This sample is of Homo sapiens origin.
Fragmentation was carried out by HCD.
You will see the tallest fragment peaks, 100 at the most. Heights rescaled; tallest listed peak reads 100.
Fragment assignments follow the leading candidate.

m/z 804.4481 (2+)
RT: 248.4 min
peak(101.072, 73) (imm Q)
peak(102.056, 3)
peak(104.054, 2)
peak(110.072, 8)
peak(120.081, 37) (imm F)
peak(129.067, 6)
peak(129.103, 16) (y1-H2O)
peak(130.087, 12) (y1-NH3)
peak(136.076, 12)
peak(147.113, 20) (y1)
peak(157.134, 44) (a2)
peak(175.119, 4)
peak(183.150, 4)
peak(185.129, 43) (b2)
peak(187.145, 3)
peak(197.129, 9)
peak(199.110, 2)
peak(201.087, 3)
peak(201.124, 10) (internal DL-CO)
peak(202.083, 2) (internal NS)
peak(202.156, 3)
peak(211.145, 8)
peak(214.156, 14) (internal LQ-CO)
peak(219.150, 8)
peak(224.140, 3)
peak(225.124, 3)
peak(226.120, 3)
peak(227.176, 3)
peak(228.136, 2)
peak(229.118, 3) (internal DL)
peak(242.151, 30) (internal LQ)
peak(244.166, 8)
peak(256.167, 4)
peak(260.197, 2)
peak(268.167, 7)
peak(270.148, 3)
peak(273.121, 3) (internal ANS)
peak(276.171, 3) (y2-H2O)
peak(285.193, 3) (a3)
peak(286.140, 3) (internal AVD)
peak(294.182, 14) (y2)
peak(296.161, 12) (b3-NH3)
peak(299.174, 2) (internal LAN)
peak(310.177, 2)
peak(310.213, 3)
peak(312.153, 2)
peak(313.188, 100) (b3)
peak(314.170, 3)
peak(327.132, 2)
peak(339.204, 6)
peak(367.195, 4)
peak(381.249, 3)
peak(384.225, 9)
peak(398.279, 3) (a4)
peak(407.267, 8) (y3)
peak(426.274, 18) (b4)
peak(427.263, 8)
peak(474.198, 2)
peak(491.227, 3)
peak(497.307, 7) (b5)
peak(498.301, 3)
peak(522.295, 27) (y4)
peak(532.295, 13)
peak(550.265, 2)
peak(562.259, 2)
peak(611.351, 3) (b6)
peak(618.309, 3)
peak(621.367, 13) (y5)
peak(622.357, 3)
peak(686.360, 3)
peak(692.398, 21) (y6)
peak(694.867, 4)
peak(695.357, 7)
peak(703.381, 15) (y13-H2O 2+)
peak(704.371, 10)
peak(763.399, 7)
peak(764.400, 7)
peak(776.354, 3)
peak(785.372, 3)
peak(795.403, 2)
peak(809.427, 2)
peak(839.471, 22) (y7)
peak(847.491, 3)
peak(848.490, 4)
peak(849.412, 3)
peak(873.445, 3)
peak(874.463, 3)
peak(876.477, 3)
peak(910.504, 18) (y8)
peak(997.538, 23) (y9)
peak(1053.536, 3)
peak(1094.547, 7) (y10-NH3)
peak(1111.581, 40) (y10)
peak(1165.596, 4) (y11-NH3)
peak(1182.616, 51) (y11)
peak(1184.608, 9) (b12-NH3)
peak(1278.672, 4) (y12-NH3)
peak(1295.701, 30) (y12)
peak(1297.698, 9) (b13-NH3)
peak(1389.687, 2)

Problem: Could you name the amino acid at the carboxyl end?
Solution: K, lysine.

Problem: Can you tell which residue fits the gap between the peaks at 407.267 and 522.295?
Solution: Gap of 115.028 observed, consistent with residue mass 115.027 for aspartate (D).

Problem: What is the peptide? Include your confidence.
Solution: ALQLANSAFAVDLFK (prob. 99%)

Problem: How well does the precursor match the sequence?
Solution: That is an error of +6.1 ppm, since the calculated m/z is 804.4432.

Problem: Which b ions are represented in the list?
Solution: b2, b3, b4, b5 and b6.

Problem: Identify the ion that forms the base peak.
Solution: Assignment for m/z 313.188: b3, i.e. the first 3 residues (ALQ), charge 1+.

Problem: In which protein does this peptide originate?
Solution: Serpin B5 (SERPINB5, P36952), residues 3 to 17.